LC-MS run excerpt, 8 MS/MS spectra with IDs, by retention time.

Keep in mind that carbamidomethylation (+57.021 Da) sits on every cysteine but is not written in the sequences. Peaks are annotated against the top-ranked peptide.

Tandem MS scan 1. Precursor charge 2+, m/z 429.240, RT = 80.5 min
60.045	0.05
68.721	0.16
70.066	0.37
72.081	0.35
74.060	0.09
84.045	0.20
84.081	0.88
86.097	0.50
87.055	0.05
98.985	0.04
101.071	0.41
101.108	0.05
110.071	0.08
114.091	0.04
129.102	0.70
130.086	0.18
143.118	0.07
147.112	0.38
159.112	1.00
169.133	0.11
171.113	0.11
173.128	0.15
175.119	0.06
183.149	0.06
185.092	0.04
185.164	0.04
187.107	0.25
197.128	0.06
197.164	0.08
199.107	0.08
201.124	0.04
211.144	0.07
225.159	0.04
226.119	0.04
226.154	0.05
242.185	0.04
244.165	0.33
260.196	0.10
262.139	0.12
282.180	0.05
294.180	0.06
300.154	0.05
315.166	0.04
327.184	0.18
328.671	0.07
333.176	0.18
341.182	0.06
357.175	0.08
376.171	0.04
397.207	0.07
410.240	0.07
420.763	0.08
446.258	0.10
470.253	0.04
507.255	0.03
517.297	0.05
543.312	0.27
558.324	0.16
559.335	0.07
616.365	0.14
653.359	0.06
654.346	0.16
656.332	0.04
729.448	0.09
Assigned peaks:
147.112 → y1+ +K
262.139 → y2+ +D
333.176 → y3+ +A
446.258 → y4+ +L
543.312 → y5+ +P
187.107 → b2+ +SV
315.166 → b3+ +Q
129.102 → y1-H2O+
130.086 → y1-NH3+
653.359 → y6-H2O+
654.346 → y6-NH3+
327.184 → y6-H2O++
60.045 → a1+
159.112 → a2+
183.149 → int PL-CO
211.144 → int PL
226.119 → int QP
282.180 → int PLA
300.154 → int LAD
397.207 → int PLAD
410.240 → int QPLA
70.066 → imm P
72.081 → imm V
84.045 → imm Q-NH3
84.081 → imm K-NH3
86.097 → imm L/I
101.071 → imm Q
101.108 → imm K
Potential peptides: {"SVQPLADK": 0.99}
Calculated mass: 856.4654 Da
Share of listed intensity explained: 70%
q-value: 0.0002
Organism: Danio rerio

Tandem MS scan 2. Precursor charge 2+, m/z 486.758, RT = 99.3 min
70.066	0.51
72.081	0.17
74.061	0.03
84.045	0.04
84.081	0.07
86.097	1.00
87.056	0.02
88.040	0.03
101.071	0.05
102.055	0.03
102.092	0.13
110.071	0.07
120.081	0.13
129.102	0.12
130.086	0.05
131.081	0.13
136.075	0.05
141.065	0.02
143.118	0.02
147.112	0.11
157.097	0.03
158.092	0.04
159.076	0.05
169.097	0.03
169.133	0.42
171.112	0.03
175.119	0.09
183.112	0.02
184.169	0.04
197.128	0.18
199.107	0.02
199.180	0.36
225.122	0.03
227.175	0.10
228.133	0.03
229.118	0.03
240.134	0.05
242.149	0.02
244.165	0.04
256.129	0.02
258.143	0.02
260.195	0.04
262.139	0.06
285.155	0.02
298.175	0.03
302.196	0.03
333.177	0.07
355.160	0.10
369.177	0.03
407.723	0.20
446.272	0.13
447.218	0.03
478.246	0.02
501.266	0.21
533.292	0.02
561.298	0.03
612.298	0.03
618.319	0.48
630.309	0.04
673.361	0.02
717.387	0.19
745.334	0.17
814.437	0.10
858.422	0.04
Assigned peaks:
175.119 → y1+ +R
446.272 → y4+ +LSA
561.298 → y5+ +D
618.319 → y6+ +G
717.387 → y7+ +V
814.437 → y8+ +P
407.723 → y8++
159.076 → b2+ +SA
256.129 → b3+ +P
158.092 → y1-NH3+
141.065 → b2-H2O+
131.081 → a2+
228.133 → a3+
478.246 → prec-NH3++
129.102 → int VG-CO
157.097 → int VG
169.097 → int AP
169.133 → int PV-CO
197.128 → int PV
229.118 → int DL
369.177 → int PVGD
70.066 → imm P
72.081 → imm V
86.097 → imm L/I
88.040 → imm D
Potential peptides: {"SAPVGDLSAR": 0.99}
Calculated mass: 971.5036 Da
Share of listed intensity explained: 62%
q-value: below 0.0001
Organism: Danio rerio

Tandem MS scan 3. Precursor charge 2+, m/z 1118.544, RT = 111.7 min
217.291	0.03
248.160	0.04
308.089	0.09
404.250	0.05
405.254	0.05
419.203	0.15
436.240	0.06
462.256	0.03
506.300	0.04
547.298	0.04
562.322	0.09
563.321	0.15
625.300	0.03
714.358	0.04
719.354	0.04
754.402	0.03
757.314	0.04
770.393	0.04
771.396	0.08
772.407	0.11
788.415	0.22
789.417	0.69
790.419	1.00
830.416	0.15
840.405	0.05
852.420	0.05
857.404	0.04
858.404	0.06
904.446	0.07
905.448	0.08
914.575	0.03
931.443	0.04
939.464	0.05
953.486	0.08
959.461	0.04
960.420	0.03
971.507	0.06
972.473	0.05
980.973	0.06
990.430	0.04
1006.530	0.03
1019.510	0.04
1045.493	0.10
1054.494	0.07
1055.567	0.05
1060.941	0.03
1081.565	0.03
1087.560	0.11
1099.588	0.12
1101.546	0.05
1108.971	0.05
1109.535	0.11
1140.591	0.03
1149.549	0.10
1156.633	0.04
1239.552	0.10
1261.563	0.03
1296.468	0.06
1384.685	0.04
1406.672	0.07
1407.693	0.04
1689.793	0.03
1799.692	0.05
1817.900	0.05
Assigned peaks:
462.256 → y4+
852.420 → y8+
1149.549 → y11+ +PAE
1406.672 → y13+ +EK
1689.793 → y16+ +PAD
1817.900 → y17+ +K
419.203 → b3+ +RFD
547.298 → b4+ +K
830.416 → b7+ +PAD
959.461 → b8+ +E
1087.560 → b9+ +K
1384.685 → b12+ +PAE
931.443 → b17++
980.973 → b18++ +V
1045.493 → b19++ +E
972.473 → b18-NH3++
1109.535 → prec-H2O++
Potential peptides: {"RFDKPADEKPAEGGEFSVEK": 0.99}
Calculated mass: 2235.0808 Da
Share of listed intensity explained: 22%
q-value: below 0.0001
Organism: Danio rerio

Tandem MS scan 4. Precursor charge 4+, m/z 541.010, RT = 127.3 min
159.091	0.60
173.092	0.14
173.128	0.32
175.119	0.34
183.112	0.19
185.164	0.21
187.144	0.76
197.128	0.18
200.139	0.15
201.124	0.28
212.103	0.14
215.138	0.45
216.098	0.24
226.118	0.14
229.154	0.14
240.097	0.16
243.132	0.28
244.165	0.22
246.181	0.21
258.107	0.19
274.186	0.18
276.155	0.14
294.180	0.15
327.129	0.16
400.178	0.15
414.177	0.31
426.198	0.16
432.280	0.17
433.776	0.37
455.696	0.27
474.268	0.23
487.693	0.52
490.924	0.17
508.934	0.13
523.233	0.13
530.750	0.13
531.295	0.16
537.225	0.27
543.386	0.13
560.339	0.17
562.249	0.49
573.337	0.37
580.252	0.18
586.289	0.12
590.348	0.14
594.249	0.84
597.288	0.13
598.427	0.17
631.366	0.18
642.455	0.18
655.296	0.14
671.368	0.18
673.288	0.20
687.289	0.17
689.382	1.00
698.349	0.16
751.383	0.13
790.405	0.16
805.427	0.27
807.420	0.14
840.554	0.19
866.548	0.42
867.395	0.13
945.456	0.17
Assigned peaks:
246.181 → y2+ +VK
173.128 → y3++ +V
432.280 → y4+ +S
560.339 → y5+ +Q
689.382 → y6+ +E
414.177 → b6++
487.693 → b7++ +M[Oxidation]
537.225 → b8++ +V
594.249 → b9++ +N
687.289 → b10++ +W
229.154 → y2-NH3+
671.368 → y6-H2O+
159.091 → imm W
Potential peptides: {"RM[Oxidation]EQEHM[Oxidation]VNWVEQSVVK": 0.99}
Calculated mass: 2160.0092 Da
Share of listed intensity explained: 31%
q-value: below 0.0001
Organism: Danio rerio

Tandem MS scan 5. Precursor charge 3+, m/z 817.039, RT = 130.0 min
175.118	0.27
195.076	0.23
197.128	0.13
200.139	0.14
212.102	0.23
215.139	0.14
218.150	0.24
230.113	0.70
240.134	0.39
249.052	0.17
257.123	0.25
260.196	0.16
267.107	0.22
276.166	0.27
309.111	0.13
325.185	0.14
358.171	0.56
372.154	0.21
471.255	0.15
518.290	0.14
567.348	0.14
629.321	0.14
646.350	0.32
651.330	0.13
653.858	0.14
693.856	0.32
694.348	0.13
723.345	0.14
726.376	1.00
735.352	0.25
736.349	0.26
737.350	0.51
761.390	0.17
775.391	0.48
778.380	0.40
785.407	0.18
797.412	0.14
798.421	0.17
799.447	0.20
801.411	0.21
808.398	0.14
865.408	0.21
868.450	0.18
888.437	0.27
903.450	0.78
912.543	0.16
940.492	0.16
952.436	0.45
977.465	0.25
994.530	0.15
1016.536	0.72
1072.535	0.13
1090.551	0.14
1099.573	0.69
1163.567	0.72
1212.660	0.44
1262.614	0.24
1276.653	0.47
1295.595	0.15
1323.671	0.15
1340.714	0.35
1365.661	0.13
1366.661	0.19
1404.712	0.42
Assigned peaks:
218.150 → y2+ +AK
778.380 → y7+
865.408 → y8+ +S
952.436 → y9+ +S
1295.595 → y12+ +DDL
200.139 → y2-H2O+
801.411 → y8-CH4SO+
888.437 → y9-CH4SO+
240.134 → b2-H2O+
Potential peptides: {"EKSEYKM[Oxidation]EIDDLSSNM[Oxidation]EAVAK": 0.90}
Calculated mass: 2448.1036 Da
Share of listed intensity explained: 14%
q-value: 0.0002

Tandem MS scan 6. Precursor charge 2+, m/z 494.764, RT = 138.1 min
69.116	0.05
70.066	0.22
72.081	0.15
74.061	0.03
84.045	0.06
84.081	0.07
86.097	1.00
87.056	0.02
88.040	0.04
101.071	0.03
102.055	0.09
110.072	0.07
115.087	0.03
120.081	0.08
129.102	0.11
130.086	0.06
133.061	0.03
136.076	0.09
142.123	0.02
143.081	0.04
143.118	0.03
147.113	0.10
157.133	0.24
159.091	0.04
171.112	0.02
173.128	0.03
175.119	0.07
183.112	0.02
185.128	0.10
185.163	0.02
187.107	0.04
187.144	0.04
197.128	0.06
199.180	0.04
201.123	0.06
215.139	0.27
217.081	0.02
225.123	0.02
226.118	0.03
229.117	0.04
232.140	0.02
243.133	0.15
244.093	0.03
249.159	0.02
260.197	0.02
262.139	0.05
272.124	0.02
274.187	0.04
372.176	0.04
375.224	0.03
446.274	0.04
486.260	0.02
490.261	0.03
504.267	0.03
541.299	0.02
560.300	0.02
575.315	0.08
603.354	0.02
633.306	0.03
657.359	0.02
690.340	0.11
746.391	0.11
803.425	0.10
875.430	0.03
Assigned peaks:
147.113 → y1+ +K
262.139 → y2+ +D
375.224 → y3+ +L
504.267 → y4+ +E
633.306 → y5+ +E
746.391 → y6+ +L
875.430 → y7+ +E
243.133 → b2+ +LE
129.102 → y1-H2O+
130.086 → y1-NH3+
225.123 → b2-H2O+
215.139 → a2+
201.123 → int LD-CO
229.117 → int LD
372.176 → int ELE
84.045 → imm E-H2O
84.081 → imm K-NH3
86.097 → imm L/I
88.040 → imm D
102.055 → imm E
Potential peptides: {"LELEELDK": 0.99}
Calculated mass: 987.5124 Da
Share of listed intensity explained: 52%
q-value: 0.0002
Organism: Danio rerio

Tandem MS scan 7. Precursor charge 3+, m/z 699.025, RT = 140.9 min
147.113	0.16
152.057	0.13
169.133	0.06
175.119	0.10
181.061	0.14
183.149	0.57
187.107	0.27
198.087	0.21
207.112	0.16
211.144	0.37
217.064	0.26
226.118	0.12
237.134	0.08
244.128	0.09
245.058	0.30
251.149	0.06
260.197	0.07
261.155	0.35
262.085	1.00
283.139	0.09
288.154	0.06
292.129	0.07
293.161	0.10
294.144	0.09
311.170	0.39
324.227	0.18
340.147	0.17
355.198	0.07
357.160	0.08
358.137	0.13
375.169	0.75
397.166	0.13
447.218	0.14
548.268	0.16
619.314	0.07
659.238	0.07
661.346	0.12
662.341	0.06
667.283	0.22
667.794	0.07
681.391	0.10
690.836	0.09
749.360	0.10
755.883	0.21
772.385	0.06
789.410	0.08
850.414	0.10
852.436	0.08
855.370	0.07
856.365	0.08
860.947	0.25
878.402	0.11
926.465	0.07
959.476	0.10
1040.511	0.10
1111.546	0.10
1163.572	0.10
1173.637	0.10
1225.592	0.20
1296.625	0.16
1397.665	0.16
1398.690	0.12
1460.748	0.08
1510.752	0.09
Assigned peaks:
147.113 → y1+ +K
261.155 → y2+ +N
447.218 → y4+ +AD
548.268 → y5+ +T
661.346 → y6+ +L
789.410 → y7+ +Q
926.465 → y8+ +H
1040.511 → y9+ +N
1111.546 → y10+ +A
1225.592 → y11+ +N
1296.625 → y12+ +A
1397.665 → y13+ +T
1510.752 → y14+ +L
755.883 → y14++
860.947 → y16++ +PI
262.085 → b2+ +M[Oxidation]N
375.169 → b3+ +L
244.128 → y2-NH3+
772.385 → y7-NH3+
852.436 → y16-NH3++
198.087 → b2-CH4SO+
245.058 → b2-NH3+
311.170 → b3-CH4SO+
357.160 → b3-H2O+
358.137 → b3-NH3+
183.149 → int LP-CO
211.144 → int LP
324.227 → int LPI
Potential peptides: {"M[Oxidation]NLPILTANANHQLTADNK": 0.99}
Calculated mass: 2094.0528 Da
Share of listed intensity explained: 63%
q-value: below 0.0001
Organism: Danio rerio

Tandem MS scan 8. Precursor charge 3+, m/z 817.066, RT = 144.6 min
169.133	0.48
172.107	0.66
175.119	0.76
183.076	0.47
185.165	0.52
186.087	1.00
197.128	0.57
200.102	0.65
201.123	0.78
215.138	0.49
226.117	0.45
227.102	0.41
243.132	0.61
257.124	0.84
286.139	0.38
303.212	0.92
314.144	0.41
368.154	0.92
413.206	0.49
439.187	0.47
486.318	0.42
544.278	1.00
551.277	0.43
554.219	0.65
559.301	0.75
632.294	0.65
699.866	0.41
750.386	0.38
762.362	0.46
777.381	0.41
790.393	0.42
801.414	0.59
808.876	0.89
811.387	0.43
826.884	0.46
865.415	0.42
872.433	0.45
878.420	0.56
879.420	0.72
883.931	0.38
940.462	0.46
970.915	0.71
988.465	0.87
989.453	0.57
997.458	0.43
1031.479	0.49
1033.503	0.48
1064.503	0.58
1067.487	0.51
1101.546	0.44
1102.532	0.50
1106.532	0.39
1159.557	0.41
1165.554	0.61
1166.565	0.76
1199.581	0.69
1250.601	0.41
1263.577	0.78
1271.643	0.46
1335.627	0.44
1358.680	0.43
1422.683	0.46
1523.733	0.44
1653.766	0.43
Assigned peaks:
303.212 → y2+ +RK
1064.503 → y8+
1165.554 → y9+ +T
1422.683 → y12+ +SGL
1523.733 → y13+ +T
762.362 → y13++
826.884 → y14++ +E
200.102 → b2+ +QA
257.124 → b3+ +G
1101.546 → y9-CH4SO+
1358.680 → y12-CH4SO+
183.076 → b2-NH3+
368.154 → b4-NH3+
439.187 → b5-NH3+
554.219 → b6-NH3+
172.107 → a2+
811.387 → prec-NH3+++
1166.565 → y9+ isotope
Potential peptides: {"QAGQADLIETSGLTQM[Oxidation]EEIDRK": 0.90}
Calculated mass: 2448.1802 Da
Share of listed intensity explained: 30%
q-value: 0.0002
Organism: Danio rerio

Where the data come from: The sample comes from Danio rerio. Experimental condition: material: whole brain homogenate. Cleaved with trypsin. What were the spectra measured on? Q Exactive.